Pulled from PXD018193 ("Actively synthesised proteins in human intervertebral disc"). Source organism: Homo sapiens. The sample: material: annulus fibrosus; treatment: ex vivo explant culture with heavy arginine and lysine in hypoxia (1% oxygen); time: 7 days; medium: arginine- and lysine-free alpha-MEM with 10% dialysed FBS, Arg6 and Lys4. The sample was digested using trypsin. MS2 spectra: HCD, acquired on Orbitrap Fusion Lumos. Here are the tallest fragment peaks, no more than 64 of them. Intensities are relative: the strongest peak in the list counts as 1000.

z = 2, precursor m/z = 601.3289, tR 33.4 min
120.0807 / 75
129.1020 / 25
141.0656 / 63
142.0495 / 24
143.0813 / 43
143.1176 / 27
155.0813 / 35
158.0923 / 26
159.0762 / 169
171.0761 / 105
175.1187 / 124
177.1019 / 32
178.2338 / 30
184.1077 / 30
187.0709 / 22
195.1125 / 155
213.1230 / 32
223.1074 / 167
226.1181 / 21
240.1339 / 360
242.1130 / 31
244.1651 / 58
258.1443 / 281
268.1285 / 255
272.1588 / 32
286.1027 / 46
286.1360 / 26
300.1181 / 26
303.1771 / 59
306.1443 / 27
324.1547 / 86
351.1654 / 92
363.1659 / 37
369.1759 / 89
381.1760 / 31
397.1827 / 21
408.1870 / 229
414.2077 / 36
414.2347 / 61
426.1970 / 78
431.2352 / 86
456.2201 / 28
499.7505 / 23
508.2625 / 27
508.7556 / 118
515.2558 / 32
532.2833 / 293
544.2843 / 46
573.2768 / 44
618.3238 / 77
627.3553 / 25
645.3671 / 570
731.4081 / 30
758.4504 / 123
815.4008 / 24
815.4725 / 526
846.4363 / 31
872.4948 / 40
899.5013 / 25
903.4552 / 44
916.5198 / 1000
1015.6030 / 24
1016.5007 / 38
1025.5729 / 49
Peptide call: [Carbamidomethyl]-EVTGIITQGAR [0.80]; alternatively E[Carbamidomethyl]VTGIITQGAR [0.05]
The fragments leave the site open.
Protein match: Lactadherin (MFGE8, Q08431)
Residues: 298-308
Species: Homo sapiens
Identified fragments (top candidate): 158.0923: y1-NH3; 159.0762: a1; 175.1187: y1; 187.0709: b1; 258.1443: a2; 268.1285: b2-H2O; 272.1588: internal TGI; 286.1360: b2; 303.1771: y3; 369.1759: b3-H2O; 414.2077: y4-NH3; 426.1970: b4-H2O; 431.2352: y4; 515.2558: y5-NH3; 532.2833: y5; 627.3553: y6-H2O; 645.3671: y6; 758.4504: y7; 815.4725: y8; 899.5013: y9-NH3; 916.5198: y9